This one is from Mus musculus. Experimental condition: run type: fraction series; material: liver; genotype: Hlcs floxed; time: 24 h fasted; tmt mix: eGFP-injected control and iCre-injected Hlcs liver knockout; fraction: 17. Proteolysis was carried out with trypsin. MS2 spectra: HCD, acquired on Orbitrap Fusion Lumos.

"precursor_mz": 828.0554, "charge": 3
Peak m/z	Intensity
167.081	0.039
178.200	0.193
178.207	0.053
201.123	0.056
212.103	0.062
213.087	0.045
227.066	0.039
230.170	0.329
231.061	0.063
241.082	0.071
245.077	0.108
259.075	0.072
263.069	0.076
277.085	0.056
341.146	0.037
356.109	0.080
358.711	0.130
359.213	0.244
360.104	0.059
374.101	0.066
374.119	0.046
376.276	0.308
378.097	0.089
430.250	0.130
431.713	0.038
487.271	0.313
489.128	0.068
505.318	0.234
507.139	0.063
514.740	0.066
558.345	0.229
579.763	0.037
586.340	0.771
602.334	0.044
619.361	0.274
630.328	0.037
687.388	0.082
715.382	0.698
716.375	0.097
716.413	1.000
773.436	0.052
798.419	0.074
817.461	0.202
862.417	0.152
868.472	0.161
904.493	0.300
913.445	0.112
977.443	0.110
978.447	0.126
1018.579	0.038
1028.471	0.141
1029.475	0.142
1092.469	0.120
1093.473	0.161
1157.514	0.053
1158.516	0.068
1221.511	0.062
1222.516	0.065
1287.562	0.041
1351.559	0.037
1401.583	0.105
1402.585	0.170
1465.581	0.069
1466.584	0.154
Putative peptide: [TMT6plex]-EAGVEM[Oxidation]DDEEDLSTPNEK[TMT6plex] - 99%
Elemental formula: C96[13C]8H166N22[15N]2O43S | Monoisotopic mass: 2481.1470 Da | Matched intensity: 86% | Bonds covered: 16 of 17 | Taxon: Mus musculus | Measured neutral mass: 2481.144 Da
Fragment matches: 376.276 y1 +K[TMT6plex]; 505.318 y2 +E; 619.361 y3 +N; 716.413 y4 +P; 358.711 y4++; 817.461 y5 +T; 904.493 y6 +S; 359.213 b1 +[TMT6plex]-E; 430.250 b2 +A; 487.271 b3 +G; 586.340 b4 +V; 715.382 b5 +E; 862.417 b6 +M[Oxidation]; 977.443 b7 +D; 1092.469 b8 +D; 1221.511 b9 +E; 1465.581 b11 +ED; 602.334 y3-NH3; 798.419 b6-CH4SO; 913.445 b7-CH4SO; 1028.471 b8-CH4SO; 1157.514 b9-CH4SO; 1401.583 b11-CH4SO; 558.345 a4; 687.388 a5; 201.123 int(LS); 212.103 int(PN); 227.066 int(DE-H2O); 231.061 int(DD); 245.077 int(DE); 259.075 int(EM[Oxidation]-H2O); 263.069 int(M[Oxidation]D); 277.085 int(EM[Oxidation]); 341.146 int(PNE); 356.109 int(DEE-H2O); 360.104 int(DDE); 374.119 int(DEE); 378.097 int(M[Oxidation]DD); 507.139 int(EM[Oxidation]DD); 230.170 tag ion; 978.447 b7 isotope; 1029.475 b8-CH4SO isotope; 1093.473 b8 isotope; 1158.516 b9-CH4SO isotope; 1222.516 b9 isotope; 1402.585 b11-CH4SO isotope